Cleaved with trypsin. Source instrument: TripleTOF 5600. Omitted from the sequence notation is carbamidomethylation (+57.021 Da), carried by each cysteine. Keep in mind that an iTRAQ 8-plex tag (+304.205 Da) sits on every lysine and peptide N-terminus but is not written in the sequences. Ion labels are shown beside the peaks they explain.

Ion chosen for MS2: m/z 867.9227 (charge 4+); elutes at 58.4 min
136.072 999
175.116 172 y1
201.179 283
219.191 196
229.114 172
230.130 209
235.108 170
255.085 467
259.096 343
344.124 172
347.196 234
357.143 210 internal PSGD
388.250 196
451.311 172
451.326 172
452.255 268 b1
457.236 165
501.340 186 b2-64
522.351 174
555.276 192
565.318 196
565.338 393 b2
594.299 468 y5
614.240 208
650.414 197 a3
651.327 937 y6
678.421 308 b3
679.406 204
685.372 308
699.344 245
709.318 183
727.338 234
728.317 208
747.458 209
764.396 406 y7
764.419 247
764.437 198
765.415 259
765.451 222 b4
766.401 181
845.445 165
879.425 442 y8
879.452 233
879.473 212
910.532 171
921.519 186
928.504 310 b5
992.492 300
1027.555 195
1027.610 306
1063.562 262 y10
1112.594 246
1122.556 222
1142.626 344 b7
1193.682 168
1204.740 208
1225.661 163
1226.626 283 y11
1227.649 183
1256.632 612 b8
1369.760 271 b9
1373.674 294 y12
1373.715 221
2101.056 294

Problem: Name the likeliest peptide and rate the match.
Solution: M[Oxidation]LISYVDNLPSGDEAGLFYALDLGGTNFR
ID confidence: 99%

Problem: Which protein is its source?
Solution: Phosphotransferase (Ahy_A03g014503, A0A445DXW4), residues 128 to 156 (other genes whose proteins hold it: 1).

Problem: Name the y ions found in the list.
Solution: y1, y5, y6, y7, y8, y10, y11 and y12.